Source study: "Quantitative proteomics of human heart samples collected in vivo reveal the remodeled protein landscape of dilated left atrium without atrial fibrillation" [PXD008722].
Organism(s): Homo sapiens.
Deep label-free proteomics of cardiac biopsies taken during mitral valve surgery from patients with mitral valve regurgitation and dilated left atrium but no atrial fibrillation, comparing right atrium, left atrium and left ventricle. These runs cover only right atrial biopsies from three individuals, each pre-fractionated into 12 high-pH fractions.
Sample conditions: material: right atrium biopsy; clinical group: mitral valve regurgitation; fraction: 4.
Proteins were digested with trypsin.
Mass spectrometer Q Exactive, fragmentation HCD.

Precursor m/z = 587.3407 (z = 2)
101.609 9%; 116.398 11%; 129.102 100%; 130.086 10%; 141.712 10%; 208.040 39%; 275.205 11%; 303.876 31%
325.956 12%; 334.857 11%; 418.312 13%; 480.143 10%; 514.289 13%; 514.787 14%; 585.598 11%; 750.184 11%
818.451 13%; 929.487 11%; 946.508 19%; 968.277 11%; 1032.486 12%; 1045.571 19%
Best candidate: KVQSATHFKK (prob. 0.99)
Calculated monoisotopic mass: 1172.6666 Da
Mass error: +0.2 ppm
Cleavages seen: 5 of 9
Neutral mass: 1172.667 Da
Order taken from the database: S4-A5, T6-F8
Fragment assignments: {"275.205": "y2", "818.451": "y7", "946.508": "y8", "1045.571": "y9", "514.289": "b5", "129.102": "y1-H2O", "130.086": "y1-NH3", "929.487": "y8-NH3", "514.787": "y9-NH3++"}